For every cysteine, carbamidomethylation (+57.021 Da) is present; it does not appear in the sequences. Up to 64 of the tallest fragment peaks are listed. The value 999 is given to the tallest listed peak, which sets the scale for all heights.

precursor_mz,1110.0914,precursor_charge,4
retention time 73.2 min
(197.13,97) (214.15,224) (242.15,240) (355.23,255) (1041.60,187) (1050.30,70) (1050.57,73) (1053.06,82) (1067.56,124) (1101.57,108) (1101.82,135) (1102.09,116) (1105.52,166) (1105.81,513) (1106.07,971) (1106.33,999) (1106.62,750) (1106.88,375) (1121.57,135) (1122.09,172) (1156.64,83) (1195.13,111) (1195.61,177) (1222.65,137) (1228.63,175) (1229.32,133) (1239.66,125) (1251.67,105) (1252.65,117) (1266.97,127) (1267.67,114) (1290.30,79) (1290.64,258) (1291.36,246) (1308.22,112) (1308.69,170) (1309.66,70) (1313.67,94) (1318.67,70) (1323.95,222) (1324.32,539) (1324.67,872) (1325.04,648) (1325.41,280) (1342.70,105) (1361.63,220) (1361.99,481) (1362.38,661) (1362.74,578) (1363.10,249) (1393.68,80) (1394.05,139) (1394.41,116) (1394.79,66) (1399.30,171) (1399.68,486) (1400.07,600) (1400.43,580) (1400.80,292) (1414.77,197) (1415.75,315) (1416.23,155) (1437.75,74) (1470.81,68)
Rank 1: QLLLTADDRVNPCIGGVILFHETLYQKADDGRPFPQVIK
Posterior probability: 90%
Modifications: only the fixed ones; Molecular formula: C200H318N54O58S; Mass error: +1.1 ppm; Matched intensity: 13%; Cleavages seen: 13 of 38; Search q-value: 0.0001; Protein's organism: Mus musculus; Order not shown by the fragments: Q1-L2, L4-N11, P12-I14, G15-V17, E22-Q26, A28-D29, G31-K39
Ions assigned:
(197.13,97)[?] (214.15,224)[a2] (242.15,240)[b2] (355.23,255)[b3] (1041.60,187)[y9] (1050.30,70)[?] (1050.57,73)[?] (1053.06,82)[y18 2+] (1067.56,124)[?] (1101.57,108)[?] (1101.82,135)[?] (1102.09,116)[?] (1105.52,166)[?] (1105.81,513)[?] (1106.07,971)[?] (1106.33,999)[?] (1106.62,750)[?] (1106.88,375)[?] (1121.57,135)[y19 2+] (1122.09,172)[?] (1156.64,83)[y10] (1195.13,111)[y20 2+] (1195.61,177)[?] (1222.65,137)[b11-NH3] (1228.63,175)[?] (1229.32,133)[?] (1239.66,125)[b11] (1251.67,105)[y21 2+] (1252.65,117)[?] (1266.97,127)[?] (1267.67,114)[?] (1290.30,79)[?] (1290.64,258)[?] (1291.36,246)[?] (1308.22,112)[y22 2+] (1308.69,170)[?] (1309.66,70)[?] (1313.67,94)[?] (1318.67,70)[?] (1323.95,222)[?] (1324.32,539)[?] (1324.67,872)[?] (1325.04,648)[?] (1325.41,280)[?] (1342.70,105)[y12] (1361.63,220)[?] (1361.99,481)[?] (1362.38,661)[?] (1362.74,578)[?] (1363.10,249)[?] (1393.68,80)[?] (1394.05,139)[?] (1394.41,116)[?] (1394.79,66)[?] (1399.30,171)[?] (1399.68,486)[?] (1400.07,600)[?] (1400.43,580)[?] (1400.80,292)[?] (1414.77,197)[y25 2+] (1415.75,315)[?] (1416.23,155)[?] (1437.75,74)[?] (1470.81,68)[y13]

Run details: The sample derives from Mus musculus. The sample: material: tibialis anterior muscle (pooled); extract: diGly (K-ε-GG) ubiquitin remnant peptide enrichment. Protease used: trypsin. Mass spectrometer: Orbitrap Fusion Lumos. Fragmentation method: HCD.